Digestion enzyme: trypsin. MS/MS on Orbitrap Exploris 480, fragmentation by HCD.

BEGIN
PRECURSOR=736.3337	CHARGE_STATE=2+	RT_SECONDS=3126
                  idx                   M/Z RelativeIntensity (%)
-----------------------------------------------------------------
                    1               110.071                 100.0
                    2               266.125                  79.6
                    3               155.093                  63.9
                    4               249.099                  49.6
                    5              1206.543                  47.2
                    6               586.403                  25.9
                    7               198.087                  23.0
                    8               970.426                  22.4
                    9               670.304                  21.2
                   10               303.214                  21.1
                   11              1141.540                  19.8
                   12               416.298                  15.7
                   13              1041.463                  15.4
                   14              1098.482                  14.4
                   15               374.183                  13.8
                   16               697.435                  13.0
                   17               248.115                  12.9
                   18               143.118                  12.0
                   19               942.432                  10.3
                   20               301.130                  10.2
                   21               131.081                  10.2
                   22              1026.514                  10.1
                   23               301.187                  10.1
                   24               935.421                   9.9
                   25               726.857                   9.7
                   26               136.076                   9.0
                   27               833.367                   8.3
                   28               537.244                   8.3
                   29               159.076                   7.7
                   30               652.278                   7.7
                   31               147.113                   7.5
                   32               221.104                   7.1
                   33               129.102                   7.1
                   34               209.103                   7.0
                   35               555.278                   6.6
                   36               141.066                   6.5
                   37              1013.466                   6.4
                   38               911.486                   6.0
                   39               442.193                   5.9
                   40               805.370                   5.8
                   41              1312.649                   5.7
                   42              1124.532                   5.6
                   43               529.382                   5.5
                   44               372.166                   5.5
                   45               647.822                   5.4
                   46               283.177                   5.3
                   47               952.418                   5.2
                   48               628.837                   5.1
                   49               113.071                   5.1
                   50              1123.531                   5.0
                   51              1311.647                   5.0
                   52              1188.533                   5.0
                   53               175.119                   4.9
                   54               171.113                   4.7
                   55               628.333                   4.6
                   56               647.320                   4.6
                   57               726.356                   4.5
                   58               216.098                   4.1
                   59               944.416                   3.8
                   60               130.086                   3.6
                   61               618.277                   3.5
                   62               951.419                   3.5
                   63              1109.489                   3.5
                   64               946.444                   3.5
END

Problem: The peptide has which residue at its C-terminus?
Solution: It is phenylalanine (F).

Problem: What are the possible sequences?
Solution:
1) HQPGTGEIDYHAF: very high

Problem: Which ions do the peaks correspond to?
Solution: 110.071 [imm H]; 131.081 [int. GT-CO]; 136.076 [imm Y]; 141.066 [int. GT-H2O]; 159.076 [int. GT]; 198.087 [int. GTG-H2O]; 209.103 [int. HA]; 216.098 [int. GTG]; 248.115 [b2-H2O]; 249.099 [b2-NH3]; 266.125 [b2]; 301.130 [int. YH]; 372.166 [int. YHA]; 374.183 [y3]; 442.193 [int. PGTGE]; 537.244 [y4]; 555.278 [int. PGTGEI]; 618.277 [b11²⁺]; 652.278 [y5]; 935.421 [b9]; 951.419 [y8]; 1098.482 [b10]; 1109.489 [y10]; 1188.533 [y11-H2O]; 1206.543 [y11]